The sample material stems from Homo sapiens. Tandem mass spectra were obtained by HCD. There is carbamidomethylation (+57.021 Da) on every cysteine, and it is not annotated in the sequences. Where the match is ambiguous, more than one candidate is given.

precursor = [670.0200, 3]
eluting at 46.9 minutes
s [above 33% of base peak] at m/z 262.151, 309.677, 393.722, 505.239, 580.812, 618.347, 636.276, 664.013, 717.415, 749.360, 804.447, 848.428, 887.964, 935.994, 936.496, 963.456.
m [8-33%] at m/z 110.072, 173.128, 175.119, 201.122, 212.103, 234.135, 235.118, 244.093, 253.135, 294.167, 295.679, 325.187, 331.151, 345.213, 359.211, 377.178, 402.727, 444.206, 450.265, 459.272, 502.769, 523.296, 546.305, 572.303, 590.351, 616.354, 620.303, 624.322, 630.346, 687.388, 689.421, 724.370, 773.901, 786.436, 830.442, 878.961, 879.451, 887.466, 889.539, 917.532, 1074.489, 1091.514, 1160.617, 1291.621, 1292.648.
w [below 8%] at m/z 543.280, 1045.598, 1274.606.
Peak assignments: 175.12 [y1 +R], 262.15 [y2 +S], 377.18 [y3 +D], 505.24 [y4 +Q], 636.28 [y5 +M], 749.36 [y6 +L], 848.43 [y7 +V], 963.46 [y8 +D], 1091.51 [y9 +Q], 1291.62 [y11 +SL], 294.17 [b2 +RH], 253.14 [b4^2 +PN], 618.35 [b5 +I], 309.68 [b5^2], 717.42 [b6 +V], 359.21 [b6^2], 804.45 [b7 +S], 402.73 [b7^2], 917.53 [b8 +L], 459.27 [b8^2], 1045.60 [b9 +Q], 523.30 [b9^2], 1160.62 [b10 +D], 580.81 [b10^2], 630.35 [b11^2 +V], 1074.49 [y9-NH3], 1274.61 [y11-NH3], 786.44 [b7-H2O], 393.72 [b7-H2O^2], 450.27 [b8-H2O^2], 572.30 [b10-NH3^2], 590.35 [a5], 689.42 [a6], 889.54 [a8], 664.01 [p-H2O^3], 173.13 [int. SL-CO], 201.12 [int. SL], 212.10 [int. PN], 235.12 [int. HP], 244.09 [int. QD], 325.19 [int. PNI], 444.21 [int. SLQD], 110.07 [H immonium]
Best hit: RHPNIVSLQDVLMQDSR - firm, 99%
Mods: none
Monoisotopic mass: 2007.0320 Da
Mass error: +3.1 ppm
Matched intensity: 78%
Cleavages seen: 14 of 16
Source protein: Cyclin-dependent kinase 1 (CDK1, P06493)
Species: Homo sapiens
Neutral mass: 2007.038 Da